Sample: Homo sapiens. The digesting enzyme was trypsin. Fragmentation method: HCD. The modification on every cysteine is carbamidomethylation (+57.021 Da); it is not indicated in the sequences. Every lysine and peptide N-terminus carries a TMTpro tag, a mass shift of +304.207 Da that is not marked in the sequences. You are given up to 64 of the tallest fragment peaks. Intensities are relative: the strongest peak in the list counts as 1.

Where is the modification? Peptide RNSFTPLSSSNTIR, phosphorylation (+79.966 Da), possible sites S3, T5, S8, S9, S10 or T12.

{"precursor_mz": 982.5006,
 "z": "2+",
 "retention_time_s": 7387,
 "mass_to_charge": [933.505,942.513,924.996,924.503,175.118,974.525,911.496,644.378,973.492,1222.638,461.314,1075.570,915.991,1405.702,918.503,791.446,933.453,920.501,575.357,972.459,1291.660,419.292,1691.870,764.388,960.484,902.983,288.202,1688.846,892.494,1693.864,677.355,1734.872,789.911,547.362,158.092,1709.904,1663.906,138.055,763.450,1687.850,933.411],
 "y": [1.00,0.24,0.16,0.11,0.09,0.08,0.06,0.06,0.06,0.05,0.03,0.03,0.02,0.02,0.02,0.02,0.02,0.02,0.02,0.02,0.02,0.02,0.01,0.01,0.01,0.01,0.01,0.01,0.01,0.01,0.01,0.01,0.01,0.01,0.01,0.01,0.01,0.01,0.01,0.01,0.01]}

Putting the modification on S3 matches y10+ at 1075.570 and y11+ at 1222.638; putting it on T5 does not. There is a fit between y9+ at 974.525, y10+ at 1075.570 and y11+ at 1222.638 and S3, and none between y9+ at 974.525, y10+ at 1075.570 and y11+ at 1222.638 and S8. The evidence from y9+ at 974.525, y10+ at 1075.570 and y11+ at 1222.638 fits S3 and not S9. The modification lies on S3, hence RNS[Phospho]FTPLSSSNTIR.

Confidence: almost certain
Ions assigned: 175.12 [y1+] | 288.20 [y2+] | 677.36 [y6+] | 764.39 [y7+] | 974.53 [y9+] | 1075.57 [y10+] | 1222.64 [y11+] | 461.31 [b1+] | 575.36 [b2+] | 158.09 [y1-NH3+] | 1291.66 [y12-H3PO4+] | 1405.70 [y13-H3PO4+] | 644.38 [b3-H3PO4+] | 791.45 [b4-H3PO4+] | 892.49 [b5-H3PO4+] | 972.46 [b5-H2O+] | 789.91 [b12-H3PO4++] | 547.36 [a2+] | 933.51 [precursor-H3PO4++] | 973.49 [precursor-H2O++]